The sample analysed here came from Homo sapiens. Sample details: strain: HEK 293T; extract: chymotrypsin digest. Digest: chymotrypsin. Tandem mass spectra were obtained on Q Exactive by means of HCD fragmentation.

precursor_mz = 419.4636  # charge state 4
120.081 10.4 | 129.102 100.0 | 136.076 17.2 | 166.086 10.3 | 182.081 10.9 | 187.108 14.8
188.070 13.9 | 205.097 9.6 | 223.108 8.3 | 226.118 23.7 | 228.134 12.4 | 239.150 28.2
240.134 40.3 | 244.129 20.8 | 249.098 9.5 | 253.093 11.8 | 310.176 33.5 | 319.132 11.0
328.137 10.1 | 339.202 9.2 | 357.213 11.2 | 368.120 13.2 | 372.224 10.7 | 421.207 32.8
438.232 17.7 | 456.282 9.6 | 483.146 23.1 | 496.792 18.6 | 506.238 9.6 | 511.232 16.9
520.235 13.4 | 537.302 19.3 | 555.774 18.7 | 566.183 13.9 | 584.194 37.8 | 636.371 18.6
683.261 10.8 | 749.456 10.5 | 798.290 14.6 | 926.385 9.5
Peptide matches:
1) DDHDTVDKIVVQKY - 99%
Elemental formula: C73H115N19O26
Calculated monoisotopic mass: 1673.8261 Da
Cleavages seen: 11 of 13
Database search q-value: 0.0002
Protein: Heterogeneous nuclear ribonucleoprotein A3 (HNRNPA3, P51991)
Residues: 175-188
Protein's organism: Homo sapiens
Measured neutral mass: 1673.825 Da
Order not shown by the fragments: D1-H3
Labelled peaks:
- imm. Y, 136.076
- y1, 182.081
- int. VQ, 228.134
- int. DK, 244.129
- int. DH, 253.093
- y2, 310.176
- int. DKI, 357.213
- b3, 368.120
- y3-17, 421.207
- y3, 438.232
- int. VDKI, 456.282
- b4, 483.146
- y8^2+, 496.792
- b9-18^2+, 511.232
- b9^2+, 520.235
- y4, 537.302
- b5-18, 566.183
- b5, 584.194
- y5, 636.371
- b6, 683.261
- y6, 749.456
- b7, 798.290
- b8, 926.385